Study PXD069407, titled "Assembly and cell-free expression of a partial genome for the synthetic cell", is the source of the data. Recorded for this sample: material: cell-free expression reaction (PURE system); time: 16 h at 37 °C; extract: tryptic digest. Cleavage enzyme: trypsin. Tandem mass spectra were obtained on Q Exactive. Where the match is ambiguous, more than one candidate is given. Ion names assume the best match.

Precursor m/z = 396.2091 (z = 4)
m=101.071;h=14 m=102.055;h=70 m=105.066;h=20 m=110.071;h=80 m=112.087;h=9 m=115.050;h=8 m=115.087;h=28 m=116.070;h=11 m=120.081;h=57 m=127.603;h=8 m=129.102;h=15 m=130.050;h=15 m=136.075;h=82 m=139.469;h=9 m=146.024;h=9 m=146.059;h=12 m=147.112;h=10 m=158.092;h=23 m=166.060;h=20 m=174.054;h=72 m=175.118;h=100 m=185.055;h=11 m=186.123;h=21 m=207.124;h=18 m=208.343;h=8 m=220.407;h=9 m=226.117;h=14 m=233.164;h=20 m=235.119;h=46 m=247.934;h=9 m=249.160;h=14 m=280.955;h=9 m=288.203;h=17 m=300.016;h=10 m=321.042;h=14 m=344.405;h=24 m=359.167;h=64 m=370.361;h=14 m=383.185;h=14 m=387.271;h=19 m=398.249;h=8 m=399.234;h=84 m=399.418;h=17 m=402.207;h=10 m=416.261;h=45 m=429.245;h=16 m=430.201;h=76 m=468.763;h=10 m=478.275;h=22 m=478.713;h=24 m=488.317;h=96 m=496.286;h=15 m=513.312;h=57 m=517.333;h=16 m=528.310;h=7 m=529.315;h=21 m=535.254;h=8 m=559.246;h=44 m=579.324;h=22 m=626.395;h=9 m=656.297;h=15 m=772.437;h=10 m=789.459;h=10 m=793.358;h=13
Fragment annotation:
175.118 y1 +R
288.203 y2 +L
416.261 y3 +Q
513.312 y4 +P
626.395 y5 +L
789.459 y6 +Y
359.167 b3 +RSD
430.201 b4 +A
559.246 b5 +E
656.297 b6 +P
793.358 b7 +H
478.713 b8++ +Y
535.254 b9++ +L
158.092 y1-NH3
398.249 y3-H2O
399.234 y3-NH3
496.286 y4-NH3
772.437 y6-NH3
402.207 a4
207.124 int. PH-CO
226.117 int. PQ
235.119 int. PH
101.071 imm Q
102.055 imm E
110.071 imm H
112.087 imm R-NH3
136.075 imm Y
Proposed sequence: RSDAEPHYLPQLR
Confidence in the match: 99%
Modifications: none; Calculated mass: 1580.8059 Da; Share of listed intensity explained: 57%; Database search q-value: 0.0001; Precursor neutral mass: 1580.807 Da; Residues the ladder does not order: R1-D3